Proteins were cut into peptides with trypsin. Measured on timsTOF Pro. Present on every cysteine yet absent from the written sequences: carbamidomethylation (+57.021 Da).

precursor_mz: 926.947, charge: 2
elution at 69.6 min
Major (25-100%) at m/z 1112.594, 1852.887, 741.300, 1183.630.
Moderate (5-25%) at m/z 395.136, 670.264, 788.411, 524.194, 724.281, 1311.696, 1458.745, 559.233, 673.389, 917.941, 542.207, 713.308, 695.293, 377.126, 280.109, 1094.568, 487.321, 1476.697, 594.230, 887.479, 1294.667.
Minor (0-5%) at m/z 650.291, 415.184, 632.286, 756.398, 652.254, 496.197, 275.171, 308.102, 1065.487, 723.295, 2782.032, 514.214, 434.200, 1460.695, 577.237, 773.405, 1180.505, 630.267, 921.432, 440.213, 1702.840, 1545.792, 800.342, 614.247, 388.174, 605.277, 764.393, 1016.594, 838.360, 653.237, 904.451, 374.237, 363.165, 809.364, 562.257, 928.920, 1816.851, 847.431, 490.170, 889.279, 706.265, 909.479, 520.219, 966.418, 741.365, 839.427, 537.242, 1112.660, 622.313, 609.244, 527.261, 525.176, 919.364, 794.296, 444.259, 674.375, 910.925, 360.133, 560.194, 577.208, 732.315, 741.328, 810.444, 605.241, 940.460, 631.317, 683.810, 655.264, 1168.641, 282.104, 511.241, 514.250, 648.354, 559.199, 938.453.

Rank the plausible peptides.
#1 CFSFQAPQVDGELVQK [99%]

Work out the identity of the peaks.
275.171: y2+, 280.109: a2+, 308.102: b2+, 363.165: internal SFQ, 374.237: y3+, 377.126: b3-H2O+, 395.136: b3+, 415.184: internal DGEL, 434.200: internal SFQA, 440.213: internal PQVD, 487.321: y4+, 514.214: a4+, 524.194: b4-H2O+, 542.207: b4+, 652.254: b5-H2O+, 653.237: b5-NH3+, 670.264: b5+, 673.389: y6+, 713.308: a6+, 723.295: b6-H2O+, 724.281: b6-NH3+, 741.300: b6+, 764.393: y14-H2O++, 773.405: y14++, 788.411: y7+, 838.360: b7+, 887.479: y8+, 917.941: prec-H2O++, 966.418: b8+, 1065.487: b9+, 1094.568: y10-H2O+, 1112.594: y10+, 1180.505: b10+, 1183.630: y11+, 1294.667: y12-NH3+, 1311.696: y12+, 1458.745: y13+, 1545.792: y14+, 1852.887: prec+

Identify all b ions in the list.
b2, b3, b4, b5, b6, b7, b8, b9 and b10.